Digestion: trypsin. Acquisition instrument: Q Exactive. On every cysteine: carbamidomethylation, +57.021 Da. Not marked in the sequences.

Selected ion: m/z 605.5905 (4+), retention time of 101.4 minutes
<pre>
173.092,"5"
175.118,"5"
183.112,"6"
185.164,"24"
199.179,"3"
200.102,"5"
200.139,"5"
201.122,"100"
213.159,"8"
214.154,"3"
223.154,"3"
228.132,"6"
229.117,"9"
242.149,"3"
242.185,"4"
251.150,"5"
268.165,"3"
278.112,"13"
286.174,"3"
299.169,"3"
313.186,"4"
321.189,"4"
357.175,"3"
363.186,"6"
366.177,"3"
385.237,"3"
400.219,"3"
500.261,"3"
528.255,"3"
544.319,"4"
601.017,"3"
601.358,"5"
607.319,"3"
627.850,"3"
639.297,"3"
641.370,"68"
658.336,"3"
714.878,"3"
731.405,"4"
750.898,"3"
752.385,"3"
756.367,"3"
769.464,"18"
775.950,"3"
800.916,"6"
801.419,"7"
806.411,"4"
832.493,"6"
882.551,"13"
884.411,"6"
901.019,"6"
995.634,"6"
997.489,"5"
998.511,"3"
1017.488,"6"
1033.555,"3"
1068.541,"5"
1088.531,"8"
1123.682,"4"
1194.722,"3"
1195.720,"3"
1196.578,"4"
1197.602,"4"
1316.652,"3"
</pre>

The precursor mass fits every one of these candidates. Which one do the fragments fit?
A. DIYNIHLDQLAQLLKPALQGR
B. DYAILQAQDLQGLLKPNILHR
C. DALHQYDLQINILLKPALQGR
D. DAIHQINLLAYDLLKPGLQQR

The answer is A.

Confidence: 0.99
Explained peaks: 175.118: y1; 544.319: y5; 641.370: y6; 321.189: y6^2; 769.464: y7; 385.237: y7^2; 882.551: y8; 995.634: y9; 1123.682: y10; 1194.722: y11; 775.950: y14^2; 832.493: y15^2; 901.019: y16^2; 601.017: y16^3; 229.117: b2; 756.367: b6; 201.122: a2; 200.102: int AQ; 200.139: int NI-28; 214.154: int QL-28; 223.154: int IH-28; 228.132: int NI; 242.149: int QL; 242.185: int LK; 251.150: int IH; 278.112: int YN; 299.169: int LQG; 313.186: int QLA; 357.175: int LDQ; 366.177: int HLD; 528.255: int YNIH; 1195.720: y11 iso1